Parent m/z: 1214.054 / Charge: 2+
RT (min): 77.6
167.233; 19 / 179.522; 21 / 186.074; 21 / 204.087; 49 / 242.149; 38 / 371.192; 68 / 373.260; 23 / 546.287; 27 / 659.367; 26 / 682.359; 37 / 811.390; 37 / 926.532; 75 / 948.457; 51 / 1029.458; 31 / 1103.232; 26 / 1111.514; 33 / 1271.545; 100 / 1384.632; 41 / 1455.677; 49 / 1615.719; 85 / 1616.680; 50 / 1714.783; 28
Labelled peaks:
mz,ion
682.359,y6
811.390,y7 +E
948.457,y8 +H
1111.514,y9 +Y
1271.545,y10 +C[Carbamidomethyl]
1384.632,y11 +I
1455.677,y12 +A
1615.719,y13 +C[Carbamidomethyl]
1714.783,y14 +V
242.149,b2 +LQ
371.192,b3 +E
Best match: LQEINDVC[Carbamidomethyl]AIC[Carbamidomethyl]YHEFTTSAR (0.99)
Modifications: carbamidomethylation on C8 and carbamidomethylation on C11; Monoisotopic mass: 2426.0995 Da; Explained intensity: 61%; Bond coverage: 11 of 19; From protein: E3 ubiquitin-protein ligase RNF139 (RNF139, Q8WU17); Residues: 540-559; Protein's organism: Homo sapiens; Residues whose order the peaks leave open: L1-Q2, I4-D6, F15-R20

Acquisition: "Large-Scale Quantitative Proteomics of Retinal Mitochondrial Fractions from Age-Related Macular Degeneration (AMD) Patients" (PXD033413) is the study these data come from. Species: Homo sapiens. Proteins were cut into peptides with trypsin. Acquisition instrument: Orbitrap Fusion Lumos.